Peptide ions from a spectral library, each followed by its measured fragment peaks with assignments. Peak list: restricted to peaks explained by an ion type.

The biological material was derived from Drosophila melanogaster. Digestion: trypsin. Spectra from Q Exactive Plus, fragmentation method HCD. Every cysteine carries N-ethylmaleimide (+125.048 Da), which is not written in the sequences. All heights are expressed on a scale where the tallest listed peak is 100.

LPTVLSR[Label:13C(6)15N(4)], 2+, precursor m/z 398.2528
341.710 = 100.00 (y6(2+)); 86.097 = 73.96 (immonium L/I)
185.127 = 73.65 (y1); 70.066 = 58.95 (immonium P)
585.360 = 28.15 (y5); 183.149 = 16.61 (a2)
72.082 = 16.25 (immonium V); 484.312 = 15.91 (y4)
385.244 = 12.80 (y3); 211.144 = 12.31 (b2)
682.412 = 11.90 (y6); 213.160 = 9.40 (VL internal)
199.108 = 9.33 (PT internal); 171.113 = 6.17 (PT-28 internal)
185.165 = 5.99 (VL-28 internal); 173.129 = 4.13 (TV-28 internal)
272.159 = 3.98 (y2); 284.196 = 3.00 (a3)
201.124 = 2.88 (TV internal); 74.061 = 2.86 (immonium T)
183.113 = 2.72 (TV-18 internal); 332.705 = 2.59 (y6-18(2+))
280.166 = 2.28 (PTV-18 internal); 312.192 = 2.06 (b3)
567.349 = 2.06 (y5-18); 284.178 = 2.03 (y5-18(2+))
389.247 = 1.75 (parent-18(2+)); 181.097 = 1.62 (PT-18 internal)
293.184 = 1.43 (y5(2+)); 298.177 = 1.42 (PTV internal)
167.117 = 1.31 (y1-18); 60.045 = 1.24 (immonium S)
Assignment confidence: 99%

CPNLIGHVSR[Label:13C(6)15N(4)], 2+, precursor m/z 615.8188
565.309 = 100.00 (y5); 678.393 = 78.82 (y6)
607.305 = 52.57 (parent-17(2+)); 440.160 = 43.96 (b3)
501.790 = 39.57 (y9(2+)); 86.097 = 38.33 (immonium L/I)
553.244 = 34.92 (b4); 905.519 = 32.59 (y8)
791.477 = 30.65 (y7); 326.117 = 29.88 (b2)
453.264 = 22.12 (y8(2+)); 185.128 = 18.70 (y1)
525.249 = 18.35 (a4); 87.056 = 15.18 (immonium N)
298.122 = 14.66 (a2); 272.159 = 14.62 (y2)
508.287 = 14.37 (y4); 201.069 = 11.16 (a1)
325.187 = 11.15 (PNL internal); 606.811 = 10.73 (parent-18(2+))
371.229 = 9.49 (y3); 666.325 = 7.72 (b5)
110.072 = 6.15 (immonium H); 423.133 = 6.15 (b3-17)
396.242 = 5.54 (y7(2+)); 444.750 = 4.61 (y8-17(2+))
638.335 = 4.42 (a5); 493.276 = 3.94 (y9-17(2+))
959.477 = 3.90 (b8); 649.303 = 3.65 (b5-17)
536.218 = 3.61 (b4-17)
Assignment confidence: 99%

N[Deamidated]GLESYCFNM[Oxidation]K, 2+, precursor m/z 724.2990
1033.412 = 100.00 (y7); 1162.451 = 55.27 (y8)
969.414 = 50.10 (y7-64); 258.145 = 49.95 (a3)
783.316 = 47.17 (y5); 286.140 = 44.43 (b3)
946.381 = 41.26 (y6); 408.191 = 32.10 (y3)
415.182 = 26.17 (b4); 1098.454 = 22.99 (y8-64)
387.188 = 21.34 (a4); 555.260 = 20.32 (y4)
719.320 = 19.89 (y5-64); 136.076 = 18.43 (immonium Y)
882.381 = 17.81 (y6-64); 173.056 = 15.88 (b2)
294.148 = 15.77 (y2); 129.102 = 13.78 (y1-18)
147.113 = 13.34 (y1); 1144.443 = 12.17 (y8-18)
120.081 = 10.88 (immonium F); 484.203 = 10.16 (b5-18)
102.055 = 9.72 (immonium E); 502.214 = 9.16 (b5)
268.129 = 9.01 (b3-18); 145.061 = 7.24 (a2)
344.193 = 6.95 (y3-64); 491.261 = 6.70 (y4-64)
391.165 = 6.49 (y3-17); 130.087 = 6.43 (y1-17)
300.156 = 6.25 (GLE internal); 629.265 = 5.93 (y9-18(2+))
330.166 = 5.00 (LES internal)
Assignment confidence: 98%

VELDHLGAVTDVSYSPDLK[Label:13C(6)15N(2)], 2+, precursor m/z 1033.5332
1359.689 = 100.00 (y13); 707.373 = 84.86 (b6)
480.291 = 59.18 (y4); 268.211 = 56.33 (y2)
594.289 = 43.89 (b5); 1132.561 = 41.72 (y10)
1024.525 = 39.95 (parent-18(2+)); 805.420 = 33.31 (y15(2+))
1472.774 = 33.31 (y14); 567.326 = 29.64 (y5)
817.418 = 29.13 (y7); 934.501 = 28.27 (b9)
1231.633 = 27.56 (y11); 835.432 = 27.26 (b8)
1798.851 = 26.43 (b17); 1586.771 = 23.14 (b15)
916.488 = 22.43 (y8); 1150.576 = 21.81 (b11)
566.293 = 21.37 (a5); 1249.645 = 20.69 (b12)
679.377 = 19.46 (a6); 919.478 = 17.26 (y17(2+))
764.395 = 16.41 (b7); 1302.668 = 16.30 (y12)
1499.739 = 12.86 (b14); 229.119 = 11.90 (b2)
862.934 = 11.26 (y16(2+)); 155.127 = 10.61 (y1)
730.387 = 10.45 (y6); 1568.771 = 9.24 (b15-18)
1031.516 = 8.87 (y9); 366.178 = 7.87 (LDH internal)
201.123 = 7.56 (a2); 213.087 = 6.95 (PD internal)
1481.731 = 6.58 (b14-18); 1336.677 = 5.99 (b13)
326.171 = 5.49 (PDL internal); 1912.942 = 5.35 (b18 M+1)
689.362 = 5.27 (b6-18); 251.150 = 4.99 (HL internal)
457.228 = 4.37 (b4); 300.119 = 4.19 (SPD internal)
1609.836 = 4.16 (y15); 1911.938 = 4.02 (b18)
983.993 = 4.01 (y18(2+)); 479.261 = 3.95 (LDHL internal)
1017.533 = 3.86 (b10-18); 250.201 = 3.73 (y2-18)
462.279 = 3.53 (y4-18); 1341.684 = 3.46 (y13-18)
549.313 = 3.07 (y5-18); 899.930 = 2.92 (b17(2+))
Assignment confidence: 99%